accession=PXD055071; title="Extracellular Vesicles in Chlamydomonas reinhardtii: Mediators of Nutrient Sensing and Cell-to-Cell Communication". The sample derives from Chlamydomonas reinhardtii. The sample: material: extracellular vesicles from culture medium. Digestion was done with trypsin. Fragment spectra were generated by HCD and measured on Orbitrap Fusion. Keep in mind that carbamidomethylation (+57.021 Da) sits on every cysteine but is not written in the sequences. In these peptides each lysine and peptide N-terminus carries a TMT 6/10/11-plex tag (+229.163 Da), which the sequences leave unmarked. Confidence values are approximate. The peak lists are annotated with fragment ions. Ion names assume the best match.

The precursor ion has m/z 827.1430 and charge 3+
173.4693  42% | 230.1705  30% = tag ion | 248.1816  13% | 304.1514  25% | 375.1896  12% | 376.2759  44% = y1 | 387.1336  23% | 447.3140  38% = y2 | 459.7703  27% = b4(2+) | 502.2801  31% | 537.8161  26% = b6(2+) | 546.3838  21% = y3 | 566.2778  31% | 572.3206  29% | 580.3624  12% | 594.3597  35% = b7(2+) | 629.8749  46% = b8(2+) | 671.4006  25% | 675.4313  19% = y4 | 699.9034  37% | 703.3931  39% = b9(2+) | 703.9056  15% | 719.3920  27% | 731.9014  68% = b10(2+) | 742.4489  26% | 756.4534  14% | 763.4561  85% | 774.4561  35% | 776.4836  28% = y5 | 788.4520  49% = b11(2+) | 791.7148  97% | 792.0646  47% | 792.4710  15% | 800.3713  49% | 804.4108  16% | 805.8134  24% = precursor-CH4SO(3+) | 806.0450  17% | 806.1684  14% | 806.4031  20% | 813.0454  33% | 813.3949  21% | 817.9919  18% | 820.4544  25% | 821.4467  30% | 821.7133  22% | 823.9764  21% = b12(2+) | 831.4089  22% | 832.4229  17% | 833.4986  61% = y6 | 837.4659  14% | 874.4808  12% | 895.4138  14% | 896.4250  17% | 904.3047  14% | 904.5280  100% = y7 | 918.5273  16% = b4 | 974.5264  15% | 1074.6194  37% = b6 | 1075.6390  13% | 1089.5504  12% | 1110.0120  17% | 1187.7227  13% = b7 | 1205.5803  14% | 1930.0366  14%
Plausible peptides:
  KESDVGLAM[Oxidation]GIAGTEVAK (prob. 0.98)
Modifications: oxidation on M9; Chemical formula: C99[13C]12H190N23[15N]3O34S; Calculated mass: 2478.3972 Da; Mass error: +4.0 ppm; Bond coverage: 13 of 17; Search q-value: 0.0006; Precursor neutral mass: 2478.407 Da